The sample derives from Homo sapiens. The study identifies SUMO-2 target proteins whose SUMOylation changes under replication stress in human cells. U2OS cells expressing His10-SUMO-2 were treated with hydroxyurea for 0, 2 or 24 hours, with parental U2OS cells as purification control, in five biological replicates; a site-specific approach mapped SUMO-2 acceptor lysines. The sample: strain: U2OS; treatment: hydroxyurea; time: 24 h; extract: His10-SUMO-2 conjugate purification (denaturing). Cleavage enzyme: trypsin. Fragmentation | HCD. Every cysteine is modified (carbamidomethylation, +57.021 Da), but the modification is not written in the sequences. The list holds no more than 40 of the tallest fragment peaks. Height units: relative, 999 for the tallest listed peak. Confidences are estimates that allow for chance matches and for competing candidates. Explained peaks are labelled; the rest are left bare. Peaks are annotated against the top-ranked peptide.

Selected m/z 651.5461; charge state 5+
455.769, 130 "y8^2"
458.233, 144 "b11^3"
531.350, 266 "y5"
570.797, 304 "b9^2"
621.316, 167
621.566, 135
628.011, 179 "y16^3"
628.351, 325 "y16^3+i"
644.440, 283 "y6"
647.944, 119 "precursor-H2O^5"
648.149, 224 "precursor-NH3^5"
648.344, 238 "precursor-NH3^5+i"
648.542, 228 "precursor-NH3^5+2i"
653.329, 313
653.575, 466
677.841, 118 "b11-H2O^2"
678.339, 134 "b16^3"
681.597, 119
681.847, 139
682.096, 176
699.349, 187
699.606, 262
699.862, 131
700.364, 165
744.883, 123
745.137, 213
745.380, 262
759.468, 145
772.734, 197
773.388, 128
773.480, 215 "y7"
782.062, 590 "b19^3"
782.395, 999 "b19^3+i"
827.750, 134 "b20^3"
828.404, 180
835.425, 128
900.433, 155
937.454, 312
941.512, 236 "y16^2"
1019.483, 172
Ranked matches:
1) ARFERLETHMTPEMFRTPLHEIALSIK: 90%
Chemical formula: C145H233N41O40S2; Calculated mass: 3252.6900 Da; Explained intensity: 53%; Taxon: Homo sapiens; Observed mass: 3252.694 Da; Residues the ladder does not order: A1-H9, M10-T11, P12-R16, T17-L19, A23-K27